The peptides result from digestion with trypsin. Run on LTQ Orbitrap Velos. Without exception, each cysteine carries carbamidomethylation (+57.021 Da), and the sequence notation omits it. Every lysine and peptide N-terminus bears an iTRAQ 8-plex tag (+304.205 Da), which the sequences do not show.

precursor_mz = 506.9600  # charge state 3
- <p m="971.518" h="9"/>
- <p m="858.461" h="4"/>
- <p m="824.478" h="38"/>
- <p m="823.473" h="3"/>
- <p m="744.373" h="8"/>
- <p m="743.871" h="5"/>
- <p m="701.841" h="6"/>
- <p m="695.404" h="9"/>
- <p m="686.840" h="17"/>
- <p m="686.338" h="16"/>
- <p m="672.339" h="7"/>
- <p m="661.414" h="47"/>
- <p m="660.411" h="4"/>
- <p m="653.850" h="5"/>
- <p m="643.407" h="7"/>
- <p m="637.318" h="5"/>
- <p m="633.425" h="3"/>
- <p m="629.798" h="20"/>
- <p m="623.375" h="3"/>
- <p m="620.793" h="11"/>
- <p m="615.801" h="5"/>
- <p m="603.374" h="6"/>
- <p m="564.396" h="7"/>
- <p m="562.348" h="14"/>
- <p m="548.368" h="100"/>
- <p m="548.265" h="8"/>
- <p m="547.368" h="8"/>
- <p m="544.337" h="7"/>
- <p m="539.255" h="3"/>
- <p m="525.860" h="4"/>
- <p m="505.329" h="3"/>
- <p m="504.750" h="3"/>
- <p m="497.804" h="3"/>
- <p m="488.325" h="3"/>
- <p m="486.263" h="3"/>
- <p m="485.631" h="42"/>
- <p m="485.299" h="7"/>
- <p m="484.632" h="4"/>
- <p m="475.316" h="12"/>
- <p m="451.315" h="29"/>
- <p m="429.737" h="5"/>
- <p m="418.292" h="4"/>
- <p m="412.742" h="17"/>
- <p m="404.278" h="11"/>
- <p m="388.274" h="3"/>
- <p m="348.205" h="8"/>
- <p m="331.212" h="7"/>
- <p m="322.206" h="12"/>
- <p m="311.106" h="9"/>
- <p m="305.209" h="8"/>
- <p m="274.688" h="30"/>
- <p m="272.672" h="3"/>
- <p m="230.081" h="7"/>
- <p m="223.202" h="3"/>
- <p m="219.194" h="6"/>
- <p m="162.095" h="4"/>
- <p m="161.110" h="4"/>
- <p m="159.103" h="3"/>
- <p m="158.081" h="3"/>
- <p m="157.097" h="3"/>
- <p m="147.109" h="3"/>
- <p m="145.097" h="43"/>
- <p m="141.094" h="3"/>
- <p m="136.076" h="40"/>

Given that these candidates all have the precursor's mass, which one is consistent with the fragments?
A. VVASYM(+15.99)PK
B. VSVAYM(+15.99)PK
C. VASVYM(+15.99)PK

C: VASVYM(+15.99)PK. Matched b and y ions: 11 for A, 11 for B and 13 for C.

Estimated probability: 90%
Labelled peaks: 136.08 immonium Y, 274.69 y2²⁺, 305.21 tag ion, 311.11 internal YM(+15.99), 348.21 y3²⁺, 404.28 b1, 429.74 y4²⁺, 451.32 y1, 475.32 b2, 485.63 precursor-CH4SO³⁺, 544.34 b3-H2O, 548.37 y2, 562.35 b3, 633.43 a4, 643.41 b4-H2O, 661.41 b4, 695.40 y3, 824.48 b5, 858.46 y4, 971.52 b6